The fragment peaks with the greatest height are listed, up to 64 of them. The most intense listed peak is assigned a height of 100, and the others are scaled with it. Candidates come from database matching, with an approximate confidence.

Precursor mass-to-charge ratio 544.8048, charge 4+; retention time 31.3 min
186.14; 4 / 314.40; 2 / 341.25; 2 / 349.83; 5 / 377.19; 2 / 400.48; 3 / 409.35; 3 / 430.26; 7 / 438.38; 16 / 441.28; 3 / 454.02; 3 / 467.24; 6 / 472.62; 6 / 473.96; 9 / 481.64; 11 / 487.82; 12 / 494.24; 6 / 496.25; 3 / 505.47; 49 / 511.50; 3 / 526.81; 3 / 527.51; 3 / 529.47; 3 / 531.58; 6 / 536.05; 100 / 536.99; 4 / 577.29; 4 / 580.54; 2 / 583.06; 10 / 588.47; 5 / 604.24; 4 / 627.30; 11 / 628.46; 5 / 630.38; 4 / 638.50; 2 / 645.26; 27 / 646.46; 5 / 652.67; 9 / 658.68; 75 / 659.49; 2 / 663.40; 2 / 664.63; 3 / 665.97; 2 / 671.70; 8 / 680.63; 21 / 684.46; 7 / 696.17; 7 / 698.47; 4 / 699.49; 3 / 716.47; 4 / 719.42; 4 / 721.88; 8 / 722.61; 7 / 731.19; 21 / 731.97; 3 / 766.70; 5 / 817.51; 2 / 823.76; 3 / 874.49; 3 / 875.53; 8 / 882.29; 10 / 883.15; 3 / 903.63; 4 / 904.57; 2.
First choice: GKPLPLKPNVDEATANTPSVK 90%
Mods: none | Chemical formula: C96H162N26O31 | Calculated mass: 2175.1899 Da | Share of listed intensity explained: 45% | Backbone bonds with an ion: 5 of 20 | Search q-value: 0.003 | Measured neutral mass: 2175.190 Da | Stretches of unproven order: G1-K2, P3-A13, N16-T17, P18-K21
Peak labels:
186.14; 4 "b2" / 314.40; 2 "?" / 341.25; 2 "?" / 349.83; 5 "?" / 377.19; 2 "?" / 400.48; 3 "?" / 409.35; 3 "?" / 430.26; 7 "y4" / 438.38; 16 "?" / 441.28; 3 "?" / 454.02; 3 "?" / 467.24; 6 "?" / 472.62; 6 "?" / 473.96; 9 "?" / 481.64; 11 "?" / 487.82; 12 "b14+++" / 494.24; 6 "?" / 496.25; 3 "?" / 505.47; 49 "b15-H2O+++" / 511.50; 3 "?" / 526.81; 3 "?" / 527.51; 3 "?" / 529.47; 3 "?" / 531.58; 6 "?" / 536.05; 100 "?" / 536.99; 4 "?" / 577.29; 4 "?" / 580.54; 2 "?" / 583.06; 10 "b17+++" / 588.47; 5 "?" / 604.24; 4 "?" / 627.30; 11 "y6-H2O" / 628.46; 5 "y6-H2O isotope" / 630.38; 4 "?" / 638.50; 2 "?" / 645.26; 27 "y6" / 646.46; 5 "?" / 652.67; 9 "?" / 658.68; 75 "y19-H2O+++" / 659.49; 2 "?" / 663.40; 2 "?" / 664.63; 3 "?" / 665.97; 2 "?" / 671.70; 8 "?" / 680.63; 21 "b13++" / 684.46; 7 "?" / 696.17; 7 "?" / 698.47; 4 "?" / 699.49; 3 "?" / 716.47; 4 "?" / 719.42; 4 "?" / 721.88; 8 "y14++ or b14-H2O++" / 722.61; 7 "?" / 731.19; 21 "b14++" / 731.97; 3 "?" / 766.70; 5 "?" / 817.51; 2 "y8" / 823.76; 3 "?" / 874.49; 3 "?" / 875.53; 8 "?" / 882.29; 10 "y17-H2O++ or y17-NH3++" / 883.15; 3 "?" / 903.63; 4 "?" / 904.57; 2 "?".

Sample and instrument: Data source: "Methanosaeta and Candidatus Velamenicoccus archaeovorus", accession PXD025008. Sample conditions: run type: fraction series; organism: Methanosaeta and Candidatus Velamenicoccus archaeovorus (enrichment culture); material: cells; medium: methanogenic medium with limonene as carbon source; fraction: gel slice 10. Digestion enzyme: trypsin. Precursors were fragmented using CID; instrument: LTQ Orbitrap Velos. Fragments were measured at unit resolution, so match them within 0.5 m/z.